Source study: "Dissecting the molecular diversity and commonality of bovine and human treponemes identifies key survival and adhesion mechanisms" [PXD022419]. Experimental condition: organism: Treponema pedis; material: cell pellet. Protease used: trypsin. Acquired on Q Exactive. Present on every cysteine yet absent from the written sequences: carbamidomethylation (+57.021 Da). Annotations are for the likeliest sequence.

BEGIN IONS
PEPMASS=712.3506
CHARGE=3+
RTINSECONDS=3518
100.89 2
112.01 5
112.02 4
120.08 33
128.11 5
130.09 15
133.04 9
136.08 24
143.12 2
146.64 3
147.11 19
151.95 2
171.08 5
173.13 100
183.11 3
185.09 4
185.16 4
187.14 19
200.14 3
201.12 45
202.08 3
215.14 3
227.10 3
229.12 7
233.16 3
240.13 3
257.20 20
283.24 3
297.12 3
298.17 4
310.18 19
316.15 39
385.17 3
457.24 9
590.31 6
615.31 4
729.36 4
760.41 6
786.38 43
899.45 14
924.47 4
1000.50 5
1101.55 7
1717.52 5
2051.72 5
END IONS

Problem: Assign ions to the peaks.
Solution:
ion	m/z
y1	147.11
y2	310.18
y3	457.24
y5	615.31
y6	729.36
y7	786.38
y8	899.45
y9	1000.50
y10	1101.55
b2	201.12
b3	316.15
y1-NH3	130.09
b2-H2O	183.11
a2	173.13
int. LT-CO	187.14
int. NS	202.08
int. LT	215.14
int. ID	229.12
F immonium	120.08
C(cam) immonium	133.04
Y immonium	136.08

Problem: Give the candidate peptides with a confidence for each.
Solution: SIDLSGCTSLTTIGNSAFYK
Confidence: 0.99

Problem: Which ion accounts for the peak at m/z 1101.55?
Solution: The peak at m/z 1101.55 is assigned to y10, which represents the last 10 residues (TTIGNSAFYK), charge 1+.

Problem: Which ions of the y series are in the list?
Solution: y1, y2, y3, y5, y6, y7, y8, y9 and y10.

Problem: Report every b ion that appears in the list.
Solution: b2 and b3.